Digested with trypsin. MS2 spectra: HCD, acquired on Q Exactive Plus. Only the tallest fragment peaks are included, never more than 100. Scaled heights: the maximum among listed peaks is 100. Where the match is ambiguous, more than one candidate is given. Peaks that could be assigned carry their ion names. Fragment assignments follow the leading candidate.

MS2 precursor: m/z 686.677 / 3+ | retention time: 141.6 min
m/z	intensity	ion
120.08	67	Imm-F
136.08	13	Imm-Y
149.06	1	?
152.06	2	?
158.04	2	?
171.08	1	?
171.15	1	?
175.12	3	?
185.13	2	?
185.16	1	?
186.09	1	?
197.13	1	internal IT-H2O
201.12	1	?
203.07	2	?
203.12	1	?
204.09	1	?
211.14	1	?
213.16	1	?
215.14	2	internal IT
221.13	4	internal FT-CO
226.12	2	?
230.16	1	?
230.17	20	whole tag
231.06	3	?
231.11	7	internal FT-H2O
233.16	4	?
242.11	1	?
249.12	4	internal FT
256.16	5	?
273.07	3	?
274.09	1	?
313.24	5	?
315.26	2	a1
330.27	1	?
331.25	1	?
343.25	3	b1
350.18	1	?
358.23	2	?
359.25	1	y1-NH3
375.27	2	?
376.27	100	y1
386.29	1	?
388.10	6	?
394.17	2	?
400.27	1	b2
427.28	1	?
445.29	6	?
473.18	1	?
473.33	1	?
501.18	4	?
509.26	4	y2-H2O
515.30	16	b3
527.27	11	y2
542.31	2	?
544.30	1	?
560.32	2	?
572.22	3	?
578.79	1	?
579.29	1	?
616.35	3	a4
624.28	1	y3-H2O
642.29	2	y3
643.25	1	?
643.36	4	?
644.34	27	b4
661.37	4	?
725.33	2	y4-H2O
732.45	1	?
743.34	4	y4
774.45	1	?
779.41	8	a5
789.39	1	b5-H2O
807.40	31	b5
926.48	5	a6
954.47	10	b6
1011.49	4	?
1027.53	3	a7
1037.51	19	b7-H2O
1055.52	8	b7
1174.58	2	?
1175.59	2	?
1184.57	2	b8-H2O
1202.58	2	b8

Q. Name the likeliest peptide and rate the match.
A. (tmt)-IGDEYFTFITDC(triox)K(tmt) (confidence 0.90)

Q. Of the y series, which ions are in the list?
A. y1, y2, y3 and y4.

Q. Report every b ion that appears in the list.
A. b1, b2, b3, b4, b5, b6, b7 and b8.

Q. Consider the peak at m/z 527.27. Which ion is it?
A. The annotation at m/z 527.27 is y2, which stands for the last 2 residues (CK), charge 1+.